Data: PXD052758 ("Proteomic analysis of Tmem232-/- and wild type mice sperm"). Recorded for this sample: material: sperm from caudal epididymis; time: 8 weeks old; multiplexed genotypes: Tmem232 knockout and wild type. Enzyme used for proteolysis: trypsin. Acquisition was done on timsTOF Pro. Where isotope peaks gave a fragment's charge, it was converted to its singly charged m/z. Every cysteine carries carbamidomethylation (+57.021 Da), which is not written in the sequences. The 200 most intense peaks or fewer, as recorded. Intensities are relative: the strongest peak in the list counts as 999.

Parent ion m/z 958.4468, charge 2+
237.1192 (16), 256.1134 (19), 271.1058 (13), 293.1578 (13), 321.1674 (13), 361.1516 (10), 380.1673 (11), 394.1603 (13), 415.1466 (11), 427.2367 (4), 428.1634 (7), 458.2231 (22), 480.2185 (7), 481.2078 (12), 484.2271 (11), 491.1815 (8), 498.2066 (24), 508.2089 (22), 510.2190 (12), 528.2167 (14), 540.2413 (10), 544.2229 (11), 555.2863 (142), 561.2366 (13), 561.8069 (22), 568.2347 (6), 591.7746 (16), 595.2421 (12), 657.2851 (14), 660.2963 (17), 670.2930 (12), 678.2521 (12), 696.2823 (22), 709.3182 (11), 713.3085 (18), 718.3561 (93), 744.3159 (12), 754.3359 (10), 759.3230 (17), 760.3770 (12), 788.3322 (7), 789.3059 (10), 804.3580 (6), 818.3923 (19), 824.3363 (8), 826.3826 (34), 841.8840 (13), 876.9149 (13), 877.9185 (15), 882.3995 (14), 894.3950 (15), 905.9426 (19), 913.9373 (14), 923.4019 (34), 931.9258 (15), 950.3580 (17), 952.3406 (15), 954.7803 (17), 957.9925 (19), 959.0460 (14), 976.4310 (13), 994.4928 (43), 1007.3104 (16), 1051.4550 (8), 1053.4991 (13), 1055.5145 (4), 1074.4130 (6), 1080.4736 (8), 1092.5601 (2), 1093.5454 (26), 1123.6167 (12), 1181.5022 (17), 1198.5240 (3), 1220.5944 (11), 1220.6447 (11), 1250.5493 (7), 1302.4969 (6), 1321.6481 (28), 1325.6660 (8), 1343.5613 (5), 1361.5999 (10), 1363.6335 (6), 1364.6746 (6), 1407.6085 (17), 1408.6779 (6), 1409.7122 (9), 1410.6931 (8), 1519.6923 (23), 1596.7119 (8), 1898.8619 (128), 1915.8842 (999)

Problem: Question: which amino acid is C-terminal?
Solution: Lysine (K)

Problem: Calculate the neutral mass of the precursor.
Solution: 1914.879 Da, i.e. (m/z − 1.00728) × 2.

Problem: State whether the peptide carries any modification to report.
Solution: The answer is no.

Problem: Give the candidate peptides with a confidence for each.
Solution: YTNESTQVQFYPHSSK
Chance of being right: 99%
Also possible: none close

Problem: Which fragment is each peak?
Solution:
555.2863  y5
718.3561  y6 +Y
1092.5601  y9 +VQF
1220.5944  y10 +Q
1321.6481  y11 +T
1408.6779  y12 +S
826.3826  y14^2 +NE
876.9149  y15^2 +T
508.2089  b4
595.2421  b5 +S
696.2823  b6 +T
824.3363  b7 +Q
923.4019  b8 +V
1051.4550  b9 +Q
1198.5240  b10 +F
1361.5999  b11 +Y
841.8840  b14^2 +PHS
1519.6923  y13-18
760.3770  y13-18^2
361.1516  b3-18
491.1815  b4-17
1181.5022  b10-17
1343.5613  b11-18
237.1192  a2
1915.8842  precursor